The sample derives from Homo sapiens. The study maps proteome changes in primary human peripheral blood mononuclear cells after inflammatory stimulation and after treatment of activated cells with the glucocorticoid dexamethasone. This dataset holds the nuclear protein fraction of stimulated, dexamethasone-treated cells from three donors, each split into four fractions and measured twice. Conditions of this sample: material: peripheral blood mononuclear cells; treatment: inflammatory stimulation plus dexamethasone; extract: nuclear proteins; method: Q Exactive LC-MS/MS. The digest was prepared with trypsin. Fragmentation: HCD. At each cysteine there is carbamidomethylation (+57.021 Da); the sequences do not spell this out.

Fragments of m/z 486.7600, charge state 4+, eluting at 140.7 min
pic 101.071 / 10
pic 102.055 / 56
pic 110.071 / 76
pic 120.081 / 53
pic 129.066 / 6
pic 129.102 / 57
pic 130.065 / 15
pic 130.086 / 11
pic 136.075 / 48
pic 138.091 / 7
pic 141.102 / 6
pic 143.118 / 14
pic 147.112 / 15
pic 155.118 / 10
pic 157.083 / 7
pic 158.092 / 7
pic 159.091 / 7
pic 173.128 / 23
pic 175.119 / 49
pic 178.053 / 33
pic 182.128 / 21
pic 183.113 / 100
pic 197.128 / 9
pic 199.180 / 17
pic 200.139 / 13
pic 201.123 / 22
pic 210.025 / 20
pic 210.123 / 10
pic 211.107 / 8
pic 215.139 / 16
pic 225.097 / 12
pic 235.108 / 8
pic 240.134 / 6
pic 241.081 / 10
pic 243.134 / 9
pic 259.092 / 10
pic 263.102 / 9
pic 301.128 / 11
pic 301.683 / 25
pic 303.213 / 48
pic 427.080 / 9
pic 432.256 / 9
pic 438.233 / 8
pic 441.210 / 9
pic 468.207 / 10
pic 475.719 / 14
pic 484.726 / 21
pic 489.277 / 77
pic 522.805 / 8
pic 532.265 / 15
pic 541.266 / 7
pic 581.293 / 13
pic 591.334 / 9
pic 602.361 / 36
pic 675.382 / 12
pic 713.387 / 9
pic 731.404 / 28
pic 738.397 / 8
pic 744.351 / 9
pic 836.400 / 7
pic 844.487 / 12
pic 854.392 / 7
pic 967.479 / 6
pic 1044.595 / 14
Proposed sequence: QVEELYHSLLELGEKR as its M+1 isotope
ID confidence: 90%
Theoretical neutral mass: 1942.0160 Da; Matched intensity: 67%; Cleavages seen: 9 of 15; Organism: Homo sapiens; Observed mass: 1943.011 Da (M+1 peak); Order not shown by the fragments: Q1-Y6, S8-L9
Ion assignments:
175.119 → y1
303.213 → y2
432.256 → y3
489.277 → y4
602.361 → y5
301.683 → y5²⁺
731.404 → y6
844.487 → y7
1044.595 → y9
522.805 → y9²⁺
591.334 → y10²⁺
158.092 → y1-NH3
713.387 → y6-H2O
210.123 → b2-H2O
211.107 → b2-NH3
468.207 → b4-H2O
581.293 → b5-H2O
744.351 → b6-H2O
441.210 → b7-H2O²⁺
484.726 → b8-H2O²⁺
541.266 → b9-H2O²⁺
101.071 → a1
200.139 → a2
173.128 → internal-SL-CO
183.113 → internal-SL-H2O
201.123 → internal-SL
215.139 → internal-EL-CO
225.097 → internal-HS
241.081 → internal-EE-H2O
243.134 → internal-EL
259.092 → internal-EE
301.128 → internal-YH
102.055 → immonium E
110.071 → immonium H
136.075 → immonium Y